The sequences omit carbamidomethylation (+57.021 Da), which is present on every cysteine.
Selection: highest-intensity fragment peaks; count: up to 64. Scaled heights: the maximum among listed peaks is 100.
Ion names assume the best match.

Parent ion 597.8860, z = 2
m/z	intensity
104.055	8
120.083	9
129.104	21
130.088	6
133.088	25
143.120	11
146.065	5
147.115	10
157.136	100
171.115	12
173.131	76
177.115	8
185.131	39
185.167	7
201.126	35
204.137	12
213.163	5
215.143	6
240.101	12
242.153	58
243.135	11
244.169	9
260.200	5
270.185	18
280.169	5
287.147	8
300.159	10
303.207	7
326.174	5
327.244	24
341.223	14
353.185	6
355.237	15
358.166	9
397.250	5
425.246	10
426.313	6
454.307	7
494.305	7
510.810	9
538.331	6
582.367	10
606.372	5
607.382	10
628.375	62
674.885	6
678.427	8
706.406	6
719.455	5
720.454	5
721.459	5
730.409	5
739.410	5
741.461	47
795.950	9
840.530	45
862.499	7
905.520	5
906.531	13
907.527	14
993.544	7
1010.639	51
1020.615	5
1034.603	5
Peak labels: 147.115 is y_1; 204.137 is y_2; 303.207 is y_3; 628.375 is y_6; 741.461 is y_7; 840.530 is y_8; 1010.639 is y_10; 185.131 is b_2; 242.153 is b_3; 355.237 is b_4; 454.307 is b_5; 129.104 is y_1-H2O; 130.088 is y_1-NH3; 157.136 is a_2; 327.244 is a_4; 426.313 is a_5; 143.120 is int IG-CO; 171.115 is int IG; 185.167 is int LV-CO; 213.163 is int LV; 270.185 is int GLV; 326.174 is int LPS[+27.9949]; 425.246 is int VLPS[+27.9949]
Ranked matches:
1. AIGLVLPS[+27.9949]LVGK (confidence 85%)
2. something else (confidence 15%)
Mods: formylation on S8 | Formula: C56H99N13O15 | Calculated monoisotopic mass: 1193.7384 Da | Error: +16.0 ppm | Stretches of unproven order: A1-I2, P7-L9

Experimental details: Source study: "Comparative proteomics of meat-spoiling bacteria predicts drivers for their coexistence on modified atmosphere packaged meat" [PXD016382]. Proteins were subjected to digestion with trypsin. Peptides were fragmented with HCD and the spectra were recorded on Q Exactive HF-X.